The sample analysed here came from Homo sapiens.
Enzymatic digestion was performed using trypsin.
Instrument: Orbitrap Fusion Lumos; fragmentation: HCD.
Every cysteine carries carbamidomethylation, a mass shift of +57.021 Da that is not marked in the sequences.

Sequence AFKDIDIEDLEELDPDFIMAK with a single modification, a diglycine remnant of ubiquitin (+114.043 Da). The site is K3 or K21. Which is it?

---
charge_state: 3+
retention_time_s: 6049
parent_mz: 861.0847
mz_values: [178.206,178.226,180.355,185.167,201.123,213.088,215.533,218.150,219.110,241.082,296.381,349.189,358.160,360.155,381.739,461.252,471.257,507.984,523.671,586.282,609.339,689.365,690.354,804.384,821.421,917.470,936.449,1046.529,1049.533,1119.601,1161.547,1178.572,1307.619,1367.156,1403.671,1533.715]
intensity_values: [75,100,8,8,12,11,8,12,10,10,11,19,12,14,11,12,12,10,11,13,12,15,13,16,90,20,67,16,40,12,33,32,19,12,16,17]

The location is K3: AFK[+114.0429]DIDIEDLEELDPDFIMAK. K3 fits y7 at 821.421, y8 at 936.449 and y9 at 1049.533; the alternative, K21, fails to.

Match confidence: near certain
Peak annotations:
- y7, 821.42
- y8, 936.45
- y9, 1049.53
- b9, 1161.55
- y10, 1178.57
- b7, 917.47
- y3, 349.19
- y11, 1307.62
- b11, 1403.67
- b6, 804.38
- b8, 1046.53
- b5, 689.37
- PDF internal, 360.16
- K[+114.0429]DID internal, 586.28
- y2, 218.15
- K[+114.0429]DI internal, 471.26
- y2-NH3, 201.12
- DIE internal, 358.16
- b3, 461.25
- y5, 609.34
- DP internal, 213.09
- b2, 219.11